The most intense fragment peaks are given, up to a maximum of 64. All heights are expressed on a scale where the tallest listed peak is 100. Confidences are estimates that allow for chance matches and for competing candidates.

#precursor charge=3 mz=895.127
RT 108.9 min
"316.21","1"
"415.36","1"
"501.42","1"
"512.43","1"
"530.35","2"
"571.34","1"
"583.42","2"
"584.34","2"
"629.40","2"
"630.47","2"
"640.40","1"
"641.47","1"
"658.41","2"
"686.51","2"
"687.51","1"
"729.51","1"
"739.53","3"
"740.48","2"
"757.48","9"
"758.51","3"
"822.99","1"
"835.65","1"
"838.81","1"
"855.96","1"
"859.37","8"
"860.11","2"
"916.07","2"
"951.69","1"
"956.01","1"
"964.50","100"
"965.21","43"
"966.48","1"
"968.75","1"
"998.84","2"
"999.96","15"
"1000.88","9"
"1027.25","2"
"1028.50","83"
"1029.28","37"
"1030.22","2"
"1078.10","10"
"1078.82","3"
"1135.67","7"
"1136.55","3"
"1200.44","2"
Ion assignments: 630.47 [y(5)] | 859.37 [y(16)++] | 964.50 [y(18)++ +PI] | 999.96 [y(19)++ +A] | 1028.50 [y(20)++ +G] | 629.40 [b(6)] | 757.48 [b(8) +GA] | 1135.67 [b(12)] | 739.53 [b(8)-H2O] | 658.41 [a(7)] | 740.48 [b(8)-H2O M+1] | 758.51 [b(8) M+1] | 1136.55 [b(12) M+1]
ID: VGEEDVGAPIPANVYALTAEGERVAR [strong]
Monoisotopic mass: 2682.3613 Da
Matched intensity: 63%
Bond coverage: 6 of 25
Order not shown by the fragments: V1-V6, P9-I10, P11-A12, N13-G21, E22-R26

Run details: Species sampled: Haloferax volcanii. Sample details: material: cytoplasmic extract, nickel affinity eluate; extract: His6-tag co-affinity isolation, tryptic digest. The digesting enzyme was trypsin. Tandem mass spectra were obtained on LTQ Orbitrap Velos by means of CID fragmentation. The fragment scans are low resolution (about ±0.5 m/z).